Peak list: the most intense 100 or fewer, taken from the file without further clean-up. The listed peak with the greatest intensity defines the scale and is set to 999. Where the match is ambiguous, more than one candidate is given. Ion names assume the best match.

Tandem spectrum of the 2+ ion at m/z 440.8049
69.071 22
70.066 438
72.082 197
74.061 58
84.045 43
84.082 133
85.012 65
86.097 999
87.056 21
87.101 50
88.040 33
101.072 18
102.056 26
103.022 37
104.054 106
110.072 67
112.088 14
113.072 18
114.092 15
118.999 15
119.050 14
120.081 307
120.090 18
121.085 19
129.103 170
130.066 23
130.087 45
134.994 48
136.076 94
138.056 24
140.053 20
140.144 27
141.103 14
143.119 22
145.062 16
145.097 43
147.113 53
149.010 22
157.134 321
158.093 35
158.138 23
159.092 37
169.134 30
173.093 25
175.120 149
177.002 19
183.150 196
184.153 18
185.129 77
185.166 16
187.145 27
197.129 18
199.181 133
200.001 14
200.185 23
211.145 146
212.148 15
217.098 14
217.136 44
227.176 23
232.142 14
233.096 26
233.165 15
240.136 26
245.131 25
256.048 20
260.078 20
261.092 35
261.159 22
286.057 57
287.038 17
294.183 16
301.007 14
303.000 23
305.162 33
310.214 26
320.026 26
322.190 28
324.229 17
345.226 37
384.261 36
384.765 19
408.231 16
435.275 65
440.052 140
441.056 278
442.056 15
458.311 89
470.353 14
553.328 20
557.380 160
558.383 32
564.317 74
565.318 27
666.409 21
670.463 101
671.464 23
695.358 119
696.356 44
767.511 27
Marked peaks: 70.066 [P immonium], 72.082 [V immonium], 86.097 [L/I immonium], 87.101 [L/I immonium isotope], 112.088 [R-NH3 immonium], 158.093 [y1-NH3+], 175.120 [y1+], 183.150 [a2+], 184.153 [a2+ isotope], 199.181 [internal-LL-CO], 200.185 [internal-LL-CO isotope], 211.145 [b2+], 212.148 [b2+ isotope], 227.176 [internal-LL], 232.142 [y2+], 310.214 [internal-PLV], 324.229 [b3+], 345.226 [y3+], 384.261 [y7++], 384.765 [y7++ isotope], 458.311 [y4+], 557.380 [y5+], 558.383 [y5+ isotope], 670.463 [y6+], 671.464 [y6+ isotope], 767.511 [y7+]
Suggested sequence: LPLVLLGR [high]
Modified residues: none | Elemental formula: C42H77N11O9 | Monoisotopic mass: 879.5906 Da | Intensity explained: 46% | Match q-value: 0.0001

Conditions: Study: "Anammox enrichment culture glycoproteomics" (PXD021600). Species listed for the study: Candidatus Kuenenia stuttgartensis and Candidatus Brocadia sapporoensis. Recorded for this sample: material: enrichment culture biomass. Proteolysis was carried out with trypsin. Fragmentation was carried out by HCD, with Q Exactive as the instrument.